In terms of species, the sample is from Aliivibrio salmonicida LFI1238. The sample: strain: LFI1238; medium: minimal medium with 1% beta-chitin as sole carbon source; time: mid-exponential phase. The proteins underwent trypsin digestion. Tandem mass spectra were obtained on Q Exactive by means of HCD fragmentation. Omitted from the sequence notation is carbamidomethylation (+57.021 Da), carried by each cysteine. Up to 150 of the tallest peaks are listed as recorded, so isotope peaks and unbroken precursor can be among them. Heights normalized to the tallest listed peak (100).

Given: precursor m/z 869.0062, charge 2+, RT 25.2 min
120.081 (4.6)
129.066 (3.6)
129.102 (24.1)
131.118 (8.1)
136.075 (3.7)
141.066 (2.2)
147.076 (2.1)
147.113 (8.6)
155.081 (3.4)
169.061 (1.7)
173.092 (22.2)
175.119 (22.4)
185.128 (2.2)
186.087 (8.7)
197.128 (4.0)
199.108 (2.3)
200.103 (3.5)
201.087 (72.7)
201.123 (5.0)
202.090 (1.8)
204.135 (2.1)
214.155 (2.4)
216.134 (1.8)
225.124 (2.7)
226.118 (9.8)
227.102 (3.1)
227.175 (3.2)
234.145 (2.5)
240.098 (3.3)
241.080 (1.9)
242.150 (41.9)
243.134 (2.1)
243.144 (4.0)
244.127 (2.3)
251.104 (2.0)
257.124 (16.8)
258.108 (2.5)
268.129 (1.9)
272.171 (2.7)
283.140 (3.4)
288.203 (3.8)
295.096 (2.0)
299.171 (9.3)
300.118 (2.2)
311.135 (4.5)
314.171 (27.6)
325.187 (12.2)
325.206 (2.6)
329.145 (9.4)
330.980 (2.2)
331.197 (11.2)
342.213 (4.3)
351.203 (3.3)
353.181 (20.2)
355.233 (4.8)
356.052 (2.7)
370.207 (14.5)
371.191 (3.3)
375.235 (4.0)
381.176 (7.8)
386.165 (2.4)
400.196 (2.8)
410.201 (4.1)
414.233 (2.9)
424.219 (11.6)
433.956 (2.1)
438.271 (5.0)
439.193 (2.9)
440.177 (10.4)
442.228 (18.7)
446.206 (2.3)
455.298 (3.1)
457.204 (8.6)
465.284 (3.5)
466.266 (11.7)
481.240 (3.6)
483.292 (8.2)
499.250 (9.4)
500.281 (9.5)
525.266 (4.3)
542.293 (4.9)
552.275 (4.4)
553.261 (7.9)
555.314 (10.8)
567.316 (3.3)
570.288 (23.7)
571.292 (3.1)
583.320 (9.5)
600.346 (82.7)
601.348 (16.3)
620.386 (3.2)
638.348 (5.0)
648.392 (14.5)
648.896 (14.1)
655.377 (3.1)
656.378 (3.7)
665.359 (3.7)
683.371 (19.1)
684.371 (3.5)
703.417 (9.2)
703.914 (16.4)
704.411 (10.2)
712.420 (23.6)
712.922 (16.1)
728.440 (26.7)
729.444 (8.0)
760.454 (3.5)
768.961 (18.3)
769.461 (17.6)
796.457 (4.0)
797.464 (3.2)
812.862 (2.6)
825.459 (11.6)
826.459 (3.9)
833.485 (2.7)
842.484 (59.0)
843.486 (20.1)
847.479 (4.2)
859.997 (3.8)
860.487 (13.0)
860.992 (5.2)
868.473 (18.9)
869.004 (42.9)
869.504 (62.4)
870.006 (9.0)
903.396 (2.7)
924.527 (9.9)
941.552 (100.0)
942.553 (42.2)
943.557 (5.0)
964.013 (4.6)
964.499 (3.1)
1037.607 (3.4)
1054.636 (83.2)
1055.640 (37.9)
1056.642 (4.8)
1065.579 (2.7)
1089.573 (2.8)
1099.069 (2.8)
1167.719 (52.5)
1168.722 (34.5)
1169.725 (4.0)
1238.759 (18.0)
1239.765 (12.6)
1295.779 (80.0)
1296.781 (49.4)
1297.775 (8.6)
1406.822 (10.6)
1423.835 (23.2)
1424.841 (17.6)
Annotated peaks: 175.119 (y1 +R), 288.203 (y2 +L), 375.235 (y3 +S), 600.346 (y5 +PQ), 728.440 (y6 +K), 842.484 (y7 +N), 941.552 (y8 +V), 1054.636 (y9 +I), 1167.719 (y10 +L), 1238.759 (y11 +A), 1295.779 (y12 +G), 648.392 (y12^2), 1423.835 (y13 +Q), 712.420 (y13^2), 768.961 (y14^2 +I), 833.485 (y15^2 +E), 201.087 (b2 +AE), 314.171 (b3 +I), 442.228 (b4 +Q), 499.250 (b5 +G), 570.288 (b6 +A), 683.371 (b7 +L), 796.457 (b8 +I), 583.320 (y5-NH3), 825.459 (y7-NH3), 924.527 (y8-NH3), 1037.607 (y9-NH3), 1406.822 (y13-NH3), 703.417 (y13-H2O^2), 703.914 (y13-NH3^2), 760.454 (y14-NH3^2), 424.219 (b4-H2O), 481.240 (b5-H2O), 552.275 (b6-H2O), 553.261 (b6-NH3), 665.359 (b7-H2O), 173.092 (a2), 414.233 (a4), 542.293 (a6), 655.377 (a7), 859.997 (precursor-H2O^2), 860.487 (precursor-NH3^2), 869.004 (precursor^2), 129.066 (int. GA), 185.128 (int. AL), 186.087 (int. QG), 201.123 (int. SL), 214.155 (int. IQ-CO), 225.124 (int. EI-H2O), 226.118 (int. PQ), 227.175 (int. LI), 242.150 (int. IQ), 243.134 (int. EI), 243.144 (int. NK), 257.124 (int. QGA), 299.171 (int. IQG), 342.213 (int. VNK), 353.181 (int. EIQ-H2O), 355.233 (int. GALI), 370.207 (int. IQGA), 371.191 (int. EIQ), 455.298 (int. IVNK), 202.090 (b2 13C), 571.292 (b6 13C), 601.348 (y5 13C), 648.896 (y12^2 13C), 684.371 (b7 13C), 704.411 (y13-NH3^2 13C), 712.922 (y13^2 13C), 729.444 (y6 13C), 769.461 (y14^2 13C), 797.464 (b8 13C), 826.459 (y7-NH3 13C), 843.486 (y7 13C), 860.992 (precursor-NH3^2 13C), 869.504 (precursor^2 13C), 870.006 (precursor^2 13C2), 942.553 (y8 13C), 943.557 (y8 13C2), 1055.640 (y9 13C), 1056.642 (y9 13C2), 1168.722 (y10 13C), 1169.725 (y10 13C2), 1239.765 (y11 13C), 1296.781 (y12 13C), 1297.775 (y12 13C2), 1424.841 (y13 13C)
Proposed sequence: AEIQGALIVNKPQSLR
ID confidence: high, 99%
PTMs: none
Molecular formula: C76H133N23O23
Explained intensity: 84%
Bonds covered: 14 of 15
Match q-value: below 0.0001
Taxon: Aliivibrio salmonicida
Neutral mass: 1735.998 Da